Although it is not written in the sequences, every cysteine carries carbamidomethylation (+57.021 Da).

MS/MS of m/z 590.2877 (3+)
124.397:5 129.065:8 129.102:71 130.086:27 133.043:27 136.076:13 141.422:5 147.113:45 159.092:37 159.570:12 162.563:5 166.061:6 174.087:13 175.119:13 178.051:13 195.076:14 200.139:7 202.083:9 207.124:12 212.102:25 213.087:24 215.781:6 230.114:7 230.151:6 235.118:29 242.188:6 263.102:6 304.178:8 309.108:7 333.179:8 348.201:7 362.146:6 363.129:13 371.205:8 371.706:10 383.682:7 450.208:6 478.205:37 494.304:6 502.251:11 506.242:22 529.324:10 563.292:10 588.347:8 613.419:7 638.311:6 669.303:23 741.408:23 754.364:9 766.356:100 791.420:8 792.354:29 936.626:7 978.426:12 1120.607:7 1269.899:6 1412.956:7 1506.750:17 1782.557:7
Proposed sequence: FDFRPKPDPYCQAK (prob. 0.90)
Formula: C81H117N21O22S; Mass error: +0.6 ppm; Cleavages seen: 6 of 13; Protein's organism: Homo sapiens; Order taken from the database: F1-D2, F3-K6, P7-D8, C11-A13
Marked peaks:
y1 147.113
y4 506.242
y5 669.303
y6 766.356
y6^2 383.682
y8 978.426
y12 1506.750
b2 263.102
b6 791.420
b8^2 502.251
y1-H2O 129.102
y1-NH3 130.086
y2-H2O 200.139
int FRPK 529.324
immonium C(cam) 133.043
immonium Y 136.076

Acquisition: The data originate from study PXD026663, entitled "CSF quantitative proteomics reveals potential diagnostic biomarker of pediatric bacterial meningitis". Sample from Homo sapiens. Sample conditions: material: cerebrospinal fluid. Proteins were subjected to digestion with trypsin. These spectra were measured on Q Exactive. Peaks come from MaxQuant's processed lists, in which most multiply charged fragments are given as 1+.